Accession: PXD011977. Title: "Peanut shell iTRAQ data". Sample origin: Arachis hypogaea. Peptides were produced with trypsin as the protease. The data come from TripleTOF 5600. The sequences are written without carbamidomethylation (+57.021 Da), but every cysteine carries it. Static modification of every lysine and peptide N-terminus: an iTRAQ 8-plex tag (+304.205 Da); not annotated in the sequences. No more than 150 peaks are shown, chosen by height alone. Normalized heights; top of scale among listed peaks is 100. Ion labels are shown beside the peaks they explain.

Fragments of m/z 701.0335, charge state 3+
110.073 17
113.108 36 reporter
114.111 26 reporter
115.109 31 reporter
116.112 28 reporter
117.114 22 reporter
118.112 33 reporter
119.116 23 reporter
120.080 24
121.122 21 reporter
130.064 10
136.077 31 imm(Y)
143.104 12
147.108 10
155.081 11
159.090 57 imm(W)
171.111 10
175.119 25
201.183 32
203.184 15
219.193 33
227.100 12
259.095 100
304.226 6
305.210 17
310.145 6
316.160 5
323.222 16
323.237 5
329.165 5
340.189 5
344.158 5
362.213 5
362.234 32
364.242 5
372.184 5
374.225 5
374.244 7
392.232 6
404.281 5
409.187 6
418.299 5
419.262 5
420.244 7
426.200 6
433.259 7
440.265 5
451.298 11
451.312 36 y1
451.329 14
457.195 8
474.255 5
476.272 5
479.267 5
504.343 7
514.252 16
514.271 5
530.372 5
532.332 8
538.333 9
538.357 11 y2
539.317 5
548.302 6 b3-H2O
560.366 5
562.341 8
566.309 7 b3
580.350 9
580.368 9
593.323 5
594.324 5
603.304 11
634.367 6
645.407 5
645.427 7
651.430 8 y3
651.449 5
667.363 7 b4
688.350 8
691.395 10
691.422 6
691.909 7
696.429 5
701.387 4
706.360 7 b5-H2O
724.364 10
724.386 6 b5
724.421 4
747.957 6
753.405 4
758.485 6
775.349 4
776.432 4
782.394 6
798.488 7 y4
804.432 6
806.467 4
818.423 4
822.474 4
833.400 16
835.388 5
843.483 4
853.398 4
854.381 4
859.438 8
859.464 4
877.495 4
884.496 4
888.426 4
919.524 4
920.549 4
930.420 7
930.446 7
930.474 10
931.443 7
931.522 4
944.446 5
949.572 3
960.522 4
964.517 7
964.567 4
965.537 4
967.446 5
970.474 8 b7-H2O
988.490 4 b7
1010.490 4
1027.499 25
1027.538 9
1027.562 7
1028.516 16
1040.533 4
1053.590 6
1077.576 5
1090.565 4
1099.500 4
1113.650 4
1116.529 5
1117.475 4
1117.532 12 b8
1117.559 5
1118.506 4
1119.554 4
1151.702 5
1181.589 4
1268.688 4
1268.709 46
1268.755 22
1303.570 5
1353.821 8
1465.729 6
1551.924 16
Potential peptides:
  SSSTGYTEWFLSK: 0.99
Mods: only the fixed ones | Mass error: -9.6 ppm | Matched intensity: 28% | Cleavages seen: 9 of 12 | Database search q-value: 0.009 | Observed mass: 2100.079 Da | Order not shown by the fragments: S1-S3, Y6-T7